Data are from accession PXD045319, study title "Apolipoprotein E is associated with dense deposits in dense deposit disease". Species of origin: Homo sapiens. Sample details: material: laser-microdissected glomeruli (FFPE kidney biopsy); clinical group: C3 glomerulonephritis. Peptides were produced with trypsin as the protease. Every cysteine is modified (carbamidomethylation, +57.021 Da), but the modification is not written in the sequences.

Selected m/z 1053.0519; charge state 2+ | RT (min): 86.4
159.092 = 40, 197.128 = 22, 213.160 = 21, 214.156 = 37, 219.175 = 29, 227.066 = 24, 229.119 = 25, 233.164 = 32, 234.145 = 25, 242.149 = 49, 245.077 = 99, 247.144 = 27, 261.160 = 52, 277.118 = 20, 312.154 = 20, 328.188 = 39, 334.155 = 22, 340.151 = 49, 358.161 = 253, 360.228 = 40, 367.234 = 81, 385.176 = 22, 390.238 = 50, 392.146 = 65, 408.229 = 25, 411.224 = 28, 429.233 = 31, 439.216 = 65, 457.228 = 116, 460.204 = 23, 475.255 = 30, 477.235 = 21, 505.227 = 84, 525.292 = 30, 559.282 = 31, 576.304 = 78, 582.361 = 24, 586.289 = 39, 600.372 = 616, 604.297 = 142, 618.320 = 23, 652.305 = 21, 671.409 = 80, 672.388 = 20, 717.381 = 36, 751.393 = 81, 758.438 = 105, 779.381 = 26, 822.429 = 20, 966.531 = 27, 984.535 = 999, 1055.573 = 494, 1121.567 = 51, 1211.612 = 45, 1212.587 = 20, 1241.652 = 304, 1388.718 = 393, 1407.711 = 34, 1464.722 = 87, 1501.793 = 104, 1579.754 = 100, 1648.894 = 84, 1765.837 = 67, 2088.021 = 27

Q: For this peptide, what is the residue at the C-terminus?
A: Lysine, symbol K.

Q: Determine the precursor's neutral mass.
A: Subtract 1.00728 from the m/z and multiply the result by 2: 2104.089 Da.

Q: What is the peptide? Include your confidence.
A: EDLVFIFWAPESAPLK[+27.9949]SK (prob. 0.90)

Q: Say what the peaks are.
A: 234.145 -> y2; 390.238 -> y3; 600.372 -> y5; 671.409 -> y6; 758.438 -> y7; 984.535 -> y9; 1055.573 -> y10; 1241.652 -> y11; 1388.718 -> y12; 1501.793 -> y13; 245.077 -> b2; 358.161 -> b3; 457.228 -> b4; 604.297 -> b5; 717.381 -> b6; 1121.567 -> b9; 582.361 -> y5-H2O; 966.531 -> y9-H2O; 227.066 -> b2-H2O; 340.151 -> b3-H2O; 439.216 -> b4-H2O; 586.289 -> b5-H2O; 429.233 -> a4; 576.304 -> a5; 213.160 -> int(LV); 229.119 -> int(DL); 233.164 -> int(FI-CO); 247.144 -> int(VF); 261.160 -> int(FI); 328.188 -> int(DLV); 334.155 -> int(FW); 360.228 -> int(LVF); 367.234 -> int(PLK[+27.9949]); 408.229 -> int(FIF); 475.255 -> int(DLVF); 159.092 -> imm(W)

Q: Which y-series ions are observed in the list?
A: y2, y3, y5, y6, y7, y9, y10, y11, y12 and y13.